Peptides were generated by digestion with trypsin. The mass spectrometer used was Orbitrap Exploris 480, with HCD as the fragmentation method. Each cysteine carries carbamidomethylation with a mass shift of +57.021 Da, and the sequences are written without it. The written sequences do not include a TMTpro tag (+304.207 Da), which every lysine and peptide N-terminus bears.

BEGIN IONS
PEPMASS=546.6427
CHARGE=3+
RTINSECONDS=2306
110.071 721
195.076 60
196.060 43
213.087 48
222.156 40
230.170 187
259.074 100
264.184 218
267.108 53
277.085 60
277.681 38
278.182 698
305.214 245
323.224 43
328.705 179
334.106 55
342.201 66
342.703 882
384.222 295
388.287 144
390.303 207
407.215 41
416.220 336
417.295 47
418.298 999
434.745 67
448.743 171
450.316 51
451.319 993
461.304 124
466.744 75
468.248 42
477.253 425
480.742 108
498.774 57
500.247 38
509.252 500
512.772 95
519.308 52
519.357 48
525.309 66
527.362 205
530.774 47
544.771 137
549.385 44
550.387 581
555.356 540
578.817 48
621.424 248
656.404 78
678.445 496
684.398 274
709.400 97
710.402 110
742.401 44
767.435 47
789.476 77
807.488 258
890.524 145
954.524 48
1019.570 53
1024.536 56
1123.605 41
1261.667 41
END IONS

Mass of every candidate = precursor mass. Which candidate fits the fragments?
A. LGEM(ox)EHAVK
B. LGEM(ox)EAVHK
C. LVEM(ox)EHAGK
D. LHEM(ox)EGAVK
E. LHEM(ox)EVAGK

Chosen: D (LHEM(ox)EGAVK).

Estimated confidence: 99%
Assigned peaks:
110.071  immonium H
259.074  internal EM(ox)-18
267.108  internal HE
277.085  internal EM(ox)
278.182  b2(2+)
305.214  tag ion
334.106  internal M(ox)EG
342.703  b3(2+)
390.303  a1
407.215  b4-18(2+)
416.220  b4(2+)
418.298  b1
451.319  y1
480.742  b5(2+)
500.247  b6-18(2+)
509.252  b6(2+)
525.309  precursor-64(3+)
527.362  a2
544.771  b7(2+)
550.387  y2
555.356  b2
621.424  y3
656.404  a3
678.445  y4
684.398  b3
767.435  b4-64
789.476  y5-18
807.488  y5
890.524  y6-64
954.524  y6
1019.570  y7-64
1024.536  b7-64
1123.605  b8-64